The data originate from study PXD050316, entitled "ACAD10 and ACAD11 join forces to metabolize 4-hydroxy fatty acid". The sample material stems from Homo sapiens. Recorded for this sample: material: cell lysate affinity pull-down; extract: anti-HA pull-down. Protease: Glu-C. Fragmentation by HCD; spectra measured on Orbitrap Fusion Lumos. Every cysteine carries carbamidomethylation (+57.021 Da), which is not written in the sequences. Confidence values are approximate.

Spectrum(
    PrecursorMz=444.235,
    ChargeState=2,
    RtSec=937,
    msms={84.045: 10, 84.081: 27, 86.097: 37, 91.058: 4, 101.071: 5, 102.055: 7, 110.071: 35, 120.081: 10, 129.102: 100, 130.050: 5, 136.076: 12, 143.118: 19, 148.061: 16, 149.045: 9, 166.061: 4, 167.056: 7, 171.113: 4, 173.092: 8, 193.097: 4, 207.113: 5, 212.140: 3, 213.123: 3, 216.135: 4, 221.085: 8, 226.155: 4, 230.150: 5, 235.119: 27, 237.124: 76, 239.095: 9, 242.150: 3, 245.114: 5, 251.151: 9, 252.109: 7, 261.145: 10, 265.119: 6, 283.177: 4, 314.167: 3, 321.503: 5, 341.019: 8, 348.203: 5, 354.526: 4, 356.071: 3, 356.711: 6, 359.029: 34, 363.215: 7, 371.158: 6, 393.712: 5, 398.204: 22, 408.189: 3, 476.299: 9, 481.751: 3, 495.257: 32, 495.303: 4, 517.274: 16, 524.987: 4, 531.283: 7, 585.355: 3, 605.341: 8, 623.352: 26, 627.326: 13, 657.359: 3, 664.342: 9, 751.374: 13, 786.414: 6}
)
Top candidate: TYKPHLE (0.99)
Elemental formula: C41H62N10O12 | Calculated mass: 886.4549 Da | Backbone bonds with an ion: 6 of 6 | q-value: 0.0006 | Organism: Homo sapiens | Measured neutral mass: 886.455 Da
Assignments:
mz,ion
84.05,imm E-18
84.08,imm K-17
86.10,imm L/I
102.06,imm E
110.07,imm H
130.05,y1-18
136.08,imm Y
148.06,y1
226.16,internal KP
235.12,internal PH
237.12,a2
251.15,internal HL
261.15,y2
265.12,b2
314.17,b5^2+
348.20,internal PHL
363.22,internal KPH
393.71,y6^2+
398.20,y3
476.30,internal KPHL
495.26,y4
605.34,y5-18
623.35,y5
627.33,b5
786.41,y6